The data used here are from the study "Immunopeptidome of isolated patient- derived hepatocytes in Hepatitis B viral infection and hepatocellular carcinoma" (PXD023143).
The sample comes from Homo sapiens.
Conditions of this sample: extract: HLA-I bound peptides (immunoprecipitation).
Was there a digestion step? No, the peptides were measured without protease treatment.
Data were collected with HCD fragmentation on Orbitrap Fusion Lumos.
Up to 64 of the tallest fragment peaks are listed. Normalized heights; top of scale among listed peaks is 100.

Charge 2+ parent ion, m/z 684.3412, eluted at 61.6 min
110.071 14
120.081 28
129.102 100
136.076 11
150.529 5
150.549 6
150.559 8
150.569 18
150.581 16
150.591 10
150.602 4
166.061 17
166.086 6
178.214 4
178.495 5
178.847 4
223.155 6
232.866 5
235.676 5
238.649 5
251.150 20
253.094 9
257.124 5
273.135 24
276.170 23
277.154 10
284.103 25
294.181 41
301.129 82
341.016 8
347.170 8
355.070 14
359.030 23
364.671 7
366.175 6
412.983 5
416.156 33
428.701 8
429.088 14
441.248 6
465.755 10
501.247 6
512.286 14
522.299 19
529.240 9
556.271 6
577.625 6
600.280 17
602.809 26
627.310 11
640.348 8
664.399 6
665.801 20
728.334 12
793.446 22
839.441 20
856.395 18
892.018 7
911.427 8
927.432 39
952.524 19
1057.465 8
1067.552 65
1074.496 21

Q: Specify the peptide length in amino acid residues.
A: Number of residues: 11.

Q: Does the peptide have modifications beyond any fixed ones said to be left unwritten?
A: The answer is no.

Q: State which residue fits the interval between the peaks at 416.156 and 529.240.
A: Between the peaks lies a gap of 113.084, matching leucine or isoleucine (L/I), for which the residue mass is 113.084.

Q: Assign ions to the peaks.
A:
166.086 y1
294.181 y2
441.248 y3
512.286 y4
640.348 y5
839.441 y7
952.524 y8
1067.552 y9
602.809 y10 2+
301.129 b2
416.156 b3
529.240 b4
600.280 b5
728.334 b6
364.671 b6 2+
856.395 b7
428.701 b7 2+
927.432 b8
1074.496 b9
276.170 y2-H2O
277.154 y2-NH3
1057.465 b9-NH3
273.135 a2
501.247 a4
253.094 internal HD
257.124 internal QQ
347.170 internal QAF
366.175 internal HDI
110.071 Imm-H
120.081 Imm-F
136.076 Imm-Y

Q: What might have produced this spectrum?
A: YHDIAQQAFKF
Conf.: confident

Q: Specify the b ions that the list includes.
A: b2, b3, b4, b5, b6, b7, b8 and b9.

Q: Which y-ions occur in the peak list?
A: y1, y2, y3, y4, y5, y7, y8, y9 and y10.